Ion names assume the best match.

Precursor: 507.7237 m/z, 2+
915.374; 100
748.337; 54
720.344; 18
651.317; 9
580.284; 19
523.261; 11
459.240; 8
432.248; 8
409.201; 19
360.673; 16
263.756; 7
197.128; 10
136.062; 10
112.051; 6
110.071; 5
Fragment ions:
  197.128 b2
  360.673 y7-H3PO4++
  409.201 y8-H3PO4++
  523.261 y4
  580.284 y5
  651.317 y6
  720.344 y7-H3PO4
  915.374 y8
Sequences that fit:
- VPS[+79.9663]AGGQYR [very strong, 99%]
Modifications: phosphorylation on S3 | Chemical formula: C40H64N13O16P | Monoisotopic mass: 1013.4332 Da | Precursor mass error: -0.3 ppm | Intensity explained: 67%

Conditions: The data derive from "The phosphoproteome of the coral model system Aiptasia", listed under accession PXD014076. Sampled organism(s): Exaiptasia diaphana. Phosphoproteomics of the sea anemone Aiptasia comparing aposymbiotic (symbiont-free) and symbiotic anemones. The sample: material: whole anemones; extract: TiO2 phosphopeptide enrichment after high pH fractionation. Enzymatic digestion was performed using trypsin. Fragment m/z values are singly charged equivalents where a charge could be assigned, and as recorded otherwise.